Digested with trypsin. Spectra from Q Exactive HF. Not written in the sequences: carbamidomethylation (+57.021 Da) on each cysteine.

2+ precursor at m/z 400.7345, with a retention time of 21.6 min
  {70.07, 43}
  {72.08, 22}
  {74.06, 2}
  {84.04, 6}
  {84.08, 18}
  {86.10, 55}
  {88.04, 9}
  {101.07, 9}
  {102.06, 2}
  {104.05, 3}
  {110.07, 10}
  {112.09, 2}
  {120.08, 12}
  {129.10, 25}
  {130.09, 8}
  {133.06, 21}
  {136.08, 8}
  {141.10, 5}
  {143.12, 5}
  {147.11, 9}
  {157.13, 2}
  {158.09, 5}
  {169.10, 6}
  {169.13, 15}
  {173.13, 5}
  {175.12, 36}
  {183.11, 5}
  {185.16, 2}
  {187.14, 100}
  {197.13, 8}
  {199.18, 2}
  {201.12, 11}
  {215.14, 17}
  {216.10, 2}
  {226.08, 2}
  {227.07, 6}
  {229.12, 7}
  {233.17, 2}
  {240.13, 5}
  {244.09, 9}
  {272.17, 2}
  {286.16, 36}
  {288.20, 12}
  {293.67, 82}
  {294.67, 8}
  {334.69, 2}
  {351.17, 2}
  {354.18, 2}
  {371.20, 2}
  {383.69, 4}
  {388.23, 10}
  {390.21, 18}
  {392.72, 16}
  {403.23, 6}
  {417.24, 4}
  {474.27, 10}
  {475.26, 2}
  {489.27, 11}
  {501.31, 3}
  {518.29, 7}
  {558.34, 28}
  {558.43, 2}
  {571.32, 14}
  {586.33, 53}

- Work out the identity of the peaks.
  175.12 y1 +R, 390.21 y3 +NT, 489.27 y4 +V, 586.33 y5 +P, 293.67 y5++, 215.14 b2 +TL, 158.09 y1-NH3, 197.13 b2-H2O, 74.06 a1, 187.14 a2, 216.10 NT internal, 70.07 P immonium, 72.08 V immonium, 86.10 L/I immonium, 112.09 R-NH3 immonium

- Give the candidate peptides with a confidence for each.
  TLPVNTR
Certainty: probable, 90%
Other candidates: nothing close

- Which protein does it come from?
  Prefoldin subunit 1 (100119137, A0A7M7G8W0), residues 53 to 59.

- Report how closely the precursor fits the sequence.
  -0.9 ppm, based on a calculated m/z of 400.7349.